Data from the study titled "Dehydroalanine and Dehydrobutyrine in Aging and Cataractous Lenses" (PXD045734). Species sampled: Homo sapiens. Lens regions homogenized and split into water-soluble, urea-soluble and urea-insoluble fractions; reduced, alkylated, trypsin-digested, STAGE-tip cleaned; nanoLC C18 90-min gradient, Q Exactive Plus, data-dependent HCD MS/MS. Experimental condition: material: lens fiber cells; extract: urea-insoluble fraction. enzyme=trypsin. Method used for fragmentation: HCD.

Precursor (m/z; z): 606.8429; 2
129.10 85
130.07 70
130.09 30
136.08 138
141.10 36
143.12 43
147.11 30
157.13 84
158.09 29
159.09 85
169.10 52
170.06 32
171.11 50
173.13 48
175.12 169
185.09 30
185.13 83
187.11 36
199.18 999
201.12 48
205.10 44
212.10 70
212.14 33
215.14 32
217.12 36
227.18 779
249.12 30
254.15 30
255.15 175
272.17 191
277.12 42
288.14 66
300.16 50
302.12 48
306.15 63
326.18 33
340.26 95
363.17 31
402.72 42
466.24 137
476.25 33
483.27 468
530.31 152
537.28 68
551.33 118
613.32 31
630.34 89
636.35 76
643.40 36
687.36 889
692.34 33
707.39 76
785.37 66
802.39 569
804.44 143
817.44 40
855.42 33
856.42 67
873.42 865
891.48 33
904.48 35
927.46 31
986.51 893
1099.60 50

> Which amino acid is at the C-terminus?
Arginine, symbol R.

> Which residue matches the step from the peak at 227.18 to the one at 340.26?
The gap equals 113.08 and corresponds to leucine or isoleucine (L/I), which has a residue mass of 113.08.

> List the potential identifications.
  IIIAN(deam)GFPNPR: high

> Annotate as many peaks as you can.
157.13  int(IA-CO)
158.09  y1-NH3
175.12  y1
185.13  int(IA)
199.18  a2
205.10  int(GF)
212.10  int(PN)
227.18  b2
255.15  y2-NH3
272.17  y2
300.16  int(IAN(deam))
340.26  b3
466.24  y4-NH3
483.27  y4
630.34  y5
687.36  y6
802.39  y7
873.42  y8
986.51  y9
1099.60  y10